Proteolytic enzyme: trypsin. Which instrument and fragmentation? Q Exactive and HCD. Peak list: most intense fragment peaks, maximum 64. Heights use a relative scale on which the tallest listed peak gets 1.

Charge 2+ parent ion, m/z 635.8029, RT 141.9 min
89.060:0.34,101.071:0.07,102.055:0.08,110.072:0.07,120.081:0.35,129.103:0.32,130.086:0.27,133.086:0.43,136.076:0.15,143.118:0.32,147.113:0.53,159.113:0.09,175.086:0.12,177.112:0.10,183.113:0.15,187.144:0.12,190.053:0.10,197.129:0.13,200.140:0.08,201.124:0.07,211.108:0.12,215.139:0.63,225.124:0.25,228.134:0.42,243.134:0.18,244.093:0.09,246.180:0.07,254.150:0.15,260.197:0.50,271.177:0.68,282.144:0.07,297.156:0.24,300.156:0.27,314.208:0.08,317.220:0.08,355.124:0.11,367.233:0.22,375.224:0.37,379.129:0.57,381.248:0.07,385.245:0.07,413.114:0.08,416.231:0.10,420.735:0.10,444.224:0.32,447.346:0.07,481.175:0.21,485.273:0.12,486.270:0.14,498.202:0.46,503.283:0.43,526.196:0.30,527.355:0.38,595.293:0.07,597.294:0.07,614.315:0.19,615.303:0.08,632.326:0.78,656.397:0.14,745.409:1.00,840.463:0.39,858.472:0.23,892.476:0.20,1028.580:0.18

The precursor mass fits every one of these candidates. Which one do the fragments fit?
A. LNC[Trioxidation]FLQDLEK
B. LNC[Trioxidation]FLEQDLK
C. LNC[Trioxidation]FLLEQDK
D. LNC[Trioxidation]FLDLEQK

LNC[Trioxidation]FLEQDLK, labeled B. Compare the matched b and y ions: 7 for A, 10 for B, 7 for C and 7 for D.

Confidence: 90%
Ions assigned:
ion	m/z
y6	745.409
y5	632.326
int(LE-28)	215.139
b3	379.129
y1	147.113
y2	260.197
a4	498.202
y4	503.283
b2	228.134
y3	375.224
imm(F)	120.081
y1-18	129.103
b4	526.196
y1-17	130.086
int(LE-18)	225.124
y7	892.476
y5-18	614.315
int(LE)	243.134
y4-18	485.273
b2-17	211.108
int(QD)	244.093
imm(E)	102.055
int(NC[Trioxidation]F)	413.114
y5-17	615.303
a2	200.140
imm(Q)	101.071